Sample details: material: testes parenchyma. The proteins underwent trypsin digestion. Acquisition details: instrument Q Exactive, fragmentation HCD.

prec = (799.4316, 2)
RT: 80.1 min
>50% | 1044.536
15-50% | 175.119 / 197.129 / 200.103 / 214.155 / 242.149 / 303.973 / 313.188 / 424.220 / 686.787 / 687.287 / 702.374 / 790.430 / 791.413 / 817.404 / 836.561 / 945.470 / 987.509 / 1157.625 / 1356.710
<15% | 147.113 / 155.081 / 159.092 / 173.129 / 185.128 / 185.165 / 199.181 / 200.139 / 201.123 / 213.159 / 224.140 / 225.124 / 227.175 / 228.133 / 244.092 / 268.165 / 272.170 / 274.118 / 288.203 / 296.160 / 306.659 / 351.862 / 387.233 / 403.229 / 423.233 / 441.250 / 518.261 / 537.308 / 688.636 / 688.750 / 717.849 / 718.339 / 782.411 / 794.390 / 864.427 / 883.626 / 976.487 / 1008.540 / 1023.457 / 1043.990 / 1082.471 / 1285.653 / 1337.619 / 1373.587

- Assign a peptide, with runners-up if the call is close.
  - QLAQLGGLDAIDVER, probability 99%

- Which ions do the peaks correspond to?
  175.119 is y1; 185.128 is internal-LA; 200.103 is internal-AQ; 214.155 is a2; 224.140 is b2-H2O; 225.124 is b2-NH3; 228.133 is internal-LGG; 242.149 is b2; 296.160 is b3-NH3; 313.188 is b3; 403.229 is y3; 423.233 is b4-H2O; 424.220 is b4-NH3; 441.250 is b4; 518.261 is y4; 537.308 is b5-NH3; 702.374 is y6; 790.430 is precursor-H2O²⁺; 817.404 is y7; 987.509 is y9; 1044.536 is y10; 1157.625 is y11; 1285.653 is y12; 1356.710 is y13

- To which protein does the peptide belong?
  ADP-ribosylhydrolase ARH1 (ADPRH, Q32KR8), residues 41 to 55; it is shared, with other genes numbering 1.

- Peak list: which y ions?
  y1, y3, y4, y6, y7, y9, y10, y11, y12 and y13.

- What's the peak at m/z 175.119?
  m/z 175.119 = y1; the last residue (R), charge 1+.